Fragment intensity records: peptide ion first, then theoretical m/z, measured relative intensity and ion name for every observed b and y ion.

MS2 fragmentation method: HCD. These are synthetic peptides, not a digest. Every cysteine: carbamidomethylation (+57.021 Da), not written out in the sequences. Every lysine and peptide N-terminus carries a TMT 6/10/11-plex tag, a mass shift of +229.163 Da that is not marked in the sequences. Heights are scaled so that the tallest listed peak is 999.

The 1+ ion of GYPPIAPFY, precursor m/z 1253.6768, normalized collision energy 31
287.192=140 (b1)
329.150=30 (y2)
426.202=110 (y3)
450.255=999 (b2)
497.239=70 (y4)
547.308=280 (b3)
644.361=40 (b4)
707.376=40 (y6)
757.445=699 (b5)
804.429=929 (y7)
828.482=749 (b6)
925.534=10 (b7)
967.492=20 (y8)
1072.603=40 (b8)

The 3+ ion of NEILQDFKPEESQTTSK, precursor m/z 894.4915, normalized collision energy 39
344.213=350 (b1)
376.276=320 (y1)
463.308=340 (y2)
473.256=999 (b2)
564.355=240 (y3)
586.340=619 (b3)
618.319=30 (y9++)
665.403=240 (y4)
699.424=320 (b4)
723.922=270 (b8++)
772.448=20 (b9++)
793.462=90 (y5)
796.948=90 (y10++)
827.482=170 (b5)
836.969=50 (b10++)
870.483=230 (y11++)
880.494=240 (y6)
901.490=50 (b11++)
927.996=40 (y12++)
942.509=509 (b6)
992.025=40 (y13++)
1009.536=150 (y7)
1048.567=40 (y14++)
1059.560=20 (b14++)
1089.578=100 (b7)
1105.109=20 (y15++)
1138.579=40 (y8)
1235.632=440 (y9)
1446.836=30 (b8)
1592.890=10 (y10)

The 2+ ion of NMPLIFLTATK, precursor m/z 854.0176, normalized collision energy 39
344.213=999 (b1)
376.276=280 (y1)
475.254=699 (b2)
477.323=260 (y2)
548.361=210 (y3)
572.306=90 (b3)
649.408=280 (y4)
685.390=310 (b4)
762.492=170 (y5)
798.474=250 (b5)
909.561=230 (y6)
945.543=140 (b6)
1022.645=80 (y7)
1058.627=70 (b7)
1135.729=30 (y8)
1159.675=40 (b8)
1230.712=10 (b9)
1232.782=200 (y9)
1331.760=10 (b10)
1363.822=30 (y10)

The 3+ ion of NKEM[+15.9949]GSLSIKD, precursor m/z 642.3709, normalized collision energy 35
344.213=227 (b1)
351.239=227 (b2++)
415.760=999 (b3++)
489.278=227 (b4++)
491.303=681 (y2)
517.789=114 (b5++)
561.305=340 (b6++)
604.387=522 (y3)
617.847=318 (b7++)
661.363=318 (b8++)
691.419=840 (y4)
717.905=91 (b9++)
791.450=68 (y10++)
804.503=250 (y5)
830.514=91 (b3)
891.535=136 (y6)
948.556=272 (y7)
1095.592=68 (y8)